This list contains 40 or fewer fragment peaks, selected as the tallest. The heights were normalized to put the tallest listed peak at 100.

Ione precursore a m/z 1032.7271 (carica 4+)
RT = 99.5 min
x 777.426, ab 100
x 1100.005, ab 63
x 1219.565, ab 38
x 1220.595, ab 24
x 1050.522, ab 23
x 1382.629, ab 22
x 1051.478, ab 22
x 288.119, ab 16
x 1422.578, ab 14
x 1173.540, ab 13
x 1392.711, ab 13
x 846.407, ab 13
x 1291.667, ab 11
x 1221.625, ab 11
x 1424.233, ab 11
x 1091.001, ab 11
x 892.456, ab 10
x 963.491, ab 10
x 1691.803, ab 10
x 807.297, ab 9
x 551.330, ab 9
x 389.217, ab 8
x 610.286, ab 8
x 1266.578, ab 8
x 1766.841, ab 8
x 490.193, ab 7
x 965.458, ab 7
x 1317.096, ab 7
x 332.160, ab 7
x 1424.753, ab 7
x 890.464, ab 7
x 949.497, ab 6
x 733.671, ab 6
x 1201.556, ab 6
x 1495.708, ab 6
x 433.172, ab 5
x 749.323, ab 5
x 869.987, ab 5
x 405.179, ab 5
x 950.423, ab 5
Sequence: FLGPFSEGDTPAYLTGEFPGDYGW[Oxidation]DTAGLSADPETFKR, probability 0.35
Observed mass: 4126.879 Da
Annotation: y6 = 777.426, y20²⁺ = 1100.005, b12 = 1219.565, y9 = 1050.522, b13 = 1382.629, b10 = 1051.478, TGE internal = 288.119, y21²⁺ = 1173.540, y13 = 1392.711, y15-H2O²⁺ = 846.407, y12 = 1291.667, y20-H2O²⁺ = 1091.001, y7 = 892.456, y8 = 963.491, y15-H2O = 1691.803, y4 = 551.330, y6²⁺ = 389.217, y23²⁺ = 1266.578, y16 = 1766.841, W[Oxidation]DTA internal = 490.193, y17²⁺ = 965.458, y24²⁺ = 1317.096, PFS internal = 332.160, y20³⁺ = 733.671, b12-H2O = 1201.556, b14 = 1495.708, PGDY internal = 433.172, b9 = 950.423

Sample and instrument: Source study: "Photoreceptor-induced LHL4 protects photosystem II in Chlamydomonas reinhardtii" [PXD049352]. The sample originates from Chlamydomonas reinhardtii. The protease used was trypsin. The instrument used was Orbitrap Exploris 480.